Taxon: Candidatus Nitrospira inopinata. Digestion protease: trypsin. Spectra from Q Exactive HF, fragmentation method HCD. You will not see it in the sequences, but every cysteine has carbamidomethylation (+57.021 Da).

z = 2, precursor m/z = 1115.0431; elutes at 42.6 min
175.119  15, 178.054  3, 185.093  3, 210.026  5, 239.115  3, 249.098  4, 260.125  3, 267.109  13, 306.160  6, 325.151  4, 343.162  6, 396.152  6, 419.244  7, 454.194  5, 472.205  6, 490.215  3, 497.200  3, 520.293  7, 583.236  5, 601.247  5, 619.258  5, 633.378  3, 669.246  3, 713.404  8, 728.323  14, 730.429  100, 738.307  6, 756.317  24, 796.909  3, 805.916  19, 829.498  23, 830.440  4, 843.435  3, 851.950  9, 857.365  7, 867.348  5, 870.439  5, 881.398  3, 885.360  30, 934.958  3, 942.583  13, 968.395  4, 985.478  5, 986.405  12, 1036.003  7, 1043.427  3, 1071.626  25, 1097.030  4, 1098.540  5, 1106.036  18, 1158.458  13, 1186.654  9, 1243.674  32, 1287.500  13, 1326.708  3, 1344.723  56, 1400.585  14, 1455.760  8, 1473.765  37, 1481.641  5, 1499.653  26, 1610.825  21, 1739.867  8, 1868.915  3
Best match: SATTEEHETGDEIVPLTLMR - 0.99
Modified residues: none | Elemental formula: C93H153N25O36S | Theoretical neutral mass: 2228.0631 Da | Explained intensity: 92% | Bonds covered: 18 of 19 | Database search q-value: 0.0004 | Protein match: Dihydrolipoamide acetyltransferase component of pyruvate dehydrogenase complex (NITINOP_0947, A0A0S4KWC8) | Organism: Candidatus Nitrospira | Order not fixed by the main ion series: S1-A2
Marked peaks: y1 (175.119) | int EH-CO (239.115) | int EH-H2O (249.098) | b3 (260.125) | int EH (267.109) | y2 (306.160) | b4-H2O (343.162) | int EEH (396.152) | y3 (419.244) | b5-H2O (472.205) | b5 (490.215) | int TEEH (497.200) | y4 (520.293) | b6-H2O (601.247) | b6 (619.258) | y5 (633.378) | y6-NH3 (713.404) | a7 (728.323) | y6 (730.429) | b7-H2O (738.307) | b7 (756.317) | y14-H2O++ (796.909) | y14++ (805.916) | y7 (829.498) | a8 (857.365) | b8-H2O (867.348) | y15++ (870.439) | b8 (885.360) | y16++ (934.958) | y8 (942.583) | b9-H2O (968.395) | y17++ (985.478) | b9 (986.405) | y18++ (1036.003) | b10 (1043.427) | y9 (1071.626) | prec-H2O++ (1106.036) | b11 (1158.458) | y10 (1186.654) | y11 (1243.674) | b12 (1287.500) | y12-H2O (1326.708) | y12 (1344.723) | b13 (1400.585) | y13-H2O (1455.760) | y13 (1473.765) | b14-H2O (1481.641) | b14 (1499.653) | y14 (1610.825) | y15 (1739.867) | y16 (1868.915)